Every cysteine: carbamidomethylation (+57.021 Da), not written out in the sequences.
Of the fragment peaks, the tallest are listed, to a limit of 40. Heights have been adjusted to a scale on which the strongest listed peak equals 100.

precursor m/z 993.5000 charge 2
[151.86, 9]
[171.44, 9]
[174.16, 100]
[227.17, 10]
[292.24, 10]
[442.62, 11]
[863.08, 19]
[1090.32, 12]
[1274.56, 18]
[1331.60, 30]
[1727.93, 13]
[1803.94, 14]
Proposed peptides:
#1 LIIDSLGPVEMTDCPTPK | uncertain
Assignments: 227.17 = b2; 1274.56 = y11; 1331.60 = y12

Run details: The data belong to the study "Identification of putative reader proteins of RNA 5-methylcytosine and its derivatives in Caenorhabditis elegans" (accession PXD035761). The biological material was derived from Caenorhabditis elegans. Sample conditions: material: whole worm lysate, RNA bait pulldown; time: gravid adult; medium: NGM plates with E. coli HB101. Peptides were produced with trypsin as the protease. The measurements were made on Q Exactive. Fragment m/z values are singly charged equivalents where a charge could be assigned, and as recorded otherwise.